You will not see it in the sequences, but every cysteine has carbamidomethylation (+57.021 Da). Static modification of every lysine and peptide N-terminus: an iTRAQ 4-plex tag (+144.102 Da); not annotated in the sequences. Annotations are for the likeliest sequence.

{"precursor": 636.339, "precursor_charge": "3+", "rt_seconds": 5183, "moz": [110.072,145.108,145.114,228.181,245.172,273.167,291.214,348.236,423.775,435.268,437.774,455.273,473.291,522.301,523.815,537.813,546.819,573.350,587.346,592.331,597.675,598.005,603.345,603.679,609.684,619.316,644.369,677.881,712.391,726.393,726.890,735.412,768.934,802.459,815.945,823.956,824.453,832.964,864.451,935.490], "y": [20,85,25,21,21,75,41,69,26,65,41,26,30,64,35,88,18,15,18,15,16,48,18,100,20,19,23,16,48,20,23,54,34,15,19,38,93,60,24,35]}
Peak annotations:
291.214	y1
348.236	y2
435.268	y3
522.301	y4
735.412	y6
864.451	y7
935.490	y8
677.881	y10²⁺
273.167	b1
619.316	y5-NH3
712.391	y11-H3PO4²⁺
768.934	y12-H3PO4²⁺
455.273	b3-H3PO4
437.774	b5-H3PO4²⁺
473.291	b6-H3PO4²⁺
537.813	b7-H3PO4²⁺
587.346	b8-H3PO4²⁺
644.369	b9-H3PO4²⁺
245.172	a1
603.679	precursor-H3PO4³⁺
145.108	tag ion
Suggested sequence: QIS[+79.9663]FKAEVNSSGK, probability 0.99
Mods: phosphorylation on S3
Share of listed intensity explained: 64%
Bond coverage: 9 of 12
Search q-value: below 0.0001
Source protein: Ubiquitin-conjugating enzyme E2 J1 (Ube2j1, Q9JJZ4)
Observed mass: 1905.995 Da
Stretches of unproven order: I2-S3, F4-K5, V8-N9

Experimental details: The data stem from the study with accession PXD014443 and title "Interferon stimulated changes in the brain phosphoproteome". The origin of the sample is Mus musculus. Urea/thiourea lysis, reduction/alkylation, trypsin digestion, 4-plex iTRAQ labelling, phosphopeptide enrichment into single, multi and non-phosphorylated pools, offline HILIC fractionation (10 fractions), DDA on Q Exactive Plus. The sample: material: primary astrocytes; extract: singly phosphorylated peptides; fraction: 2. Proteins were subjected to digestion with trypsin.